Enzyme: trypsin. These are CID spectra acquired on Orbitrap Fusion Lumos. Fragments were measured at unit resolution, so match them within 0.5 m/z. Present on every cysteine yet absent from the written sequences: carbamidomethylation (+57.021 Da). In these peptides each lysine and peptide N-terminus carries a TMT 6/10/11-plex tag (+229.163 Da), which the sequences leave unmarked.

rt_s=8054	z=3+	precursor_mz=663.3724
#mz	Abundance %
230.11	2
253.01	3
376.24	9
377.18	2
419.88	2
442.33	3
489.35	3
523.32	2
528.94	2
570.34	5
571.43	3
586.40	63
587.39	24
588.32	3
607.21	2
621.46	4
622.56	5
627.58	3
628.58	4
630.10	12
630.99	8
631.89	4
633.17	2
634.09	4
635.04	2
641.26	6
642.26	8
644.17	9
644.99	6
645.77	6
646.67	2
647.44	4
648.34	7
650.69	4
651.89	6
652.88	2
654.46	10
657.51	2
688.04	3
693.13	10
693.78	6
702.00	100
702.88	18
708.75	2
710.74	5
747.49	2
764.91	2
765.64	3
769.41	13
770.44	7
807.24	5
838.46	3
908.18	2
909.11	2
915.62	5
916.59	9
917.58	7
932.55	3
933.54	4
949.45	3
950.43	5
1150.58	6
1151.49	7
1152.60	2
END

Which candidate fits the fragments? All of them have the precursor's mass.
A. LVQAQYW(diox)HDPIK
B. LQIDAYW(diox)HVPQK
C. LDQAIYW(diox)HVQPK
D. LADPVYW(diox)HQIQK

Answer: A

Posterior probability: 90%
Peaks accounted for:
m/z 376.24: y1
m/z 377.18: y1 M+1
m/z 442.33: b2
m/z 489.35: y2
m/z 528.94: y6^2+
m/z 570.34: b3
m/z 571.43: b3 M+1
m/z 586.40: y3
m/z 587.39: y3 M+1
m/z 644.17: b8^2+
m/z 693.13: b9-18^2+ or b9-17^2+
m/z 702.00: b9^2+
m/z 769.41: b5
m/z 770.44: b5 M+1
m/z 838.46: y5
m/z 932.55: b6
m/z 1150.58: b7